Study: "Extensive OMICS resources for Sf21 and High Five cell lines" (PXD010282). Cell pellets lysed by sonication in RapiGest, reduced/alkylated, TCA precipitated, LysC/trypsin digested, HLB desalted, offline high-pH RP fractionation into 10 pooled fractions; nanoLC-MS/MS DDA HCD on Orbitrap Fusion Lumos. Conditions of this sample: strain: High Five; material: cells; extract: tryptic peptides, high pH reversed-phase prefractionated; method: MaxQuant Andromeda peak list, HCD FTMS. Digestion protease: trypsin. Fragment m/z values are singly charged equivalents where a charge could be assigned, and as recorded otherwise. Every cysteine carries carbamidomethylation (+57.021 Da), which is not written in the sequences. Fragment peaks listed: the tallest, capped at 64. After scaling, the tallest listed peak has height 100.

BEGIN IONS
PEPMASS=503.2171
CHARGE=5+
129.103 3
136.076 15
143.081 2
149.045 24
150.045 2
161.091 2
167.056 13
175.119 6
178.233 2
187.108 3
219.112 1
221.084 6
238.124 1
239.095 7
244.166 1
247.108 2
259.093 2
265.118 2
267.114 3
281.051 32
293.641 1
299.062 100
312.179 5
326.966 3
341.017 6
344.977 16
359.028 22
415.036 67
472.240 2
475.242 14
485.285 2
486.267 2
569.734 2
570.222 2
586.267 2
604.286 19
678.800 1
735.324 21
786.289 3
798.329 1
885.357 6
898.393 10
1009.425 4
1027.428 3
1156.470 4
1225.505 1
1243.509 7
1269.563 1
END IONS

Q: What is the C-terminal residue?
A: Residue: arginine (R).

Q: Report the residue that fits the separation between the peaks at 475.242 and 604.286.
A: It works out to 129.044, which fits glutamate (E) (residue mass 129.043).

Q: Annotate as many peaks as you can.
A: y1 +R at 175.119, y2 +H at 312.179, y3 +Y at 475.242, y3 2+ at 238.124, y4 +E at 604.286, y5 +M at 735.324, y6 +Y at 898.393, y7 +E at 1027.428, y8 +E at 1156.470, y9 +L at 1269.563, b5 at 570.222, b7 +SE at 786.289, b8 +V at 885.357, b11 +KDD at 1243.509, b12 2+ +L at 678.800, y4-H2O at 586.267, y4-H2O 2+ at 293.641, y7-H2O at 1009.425, y8-H2O 2+ at 569.734, b11-H2O at 1225.505, a2 at 161.091, internal-EVKD at 472.240, Y immonium at 136.076

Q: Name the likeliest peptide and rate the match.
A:
- STEHDSEVKDDLEEYMEYHR - firm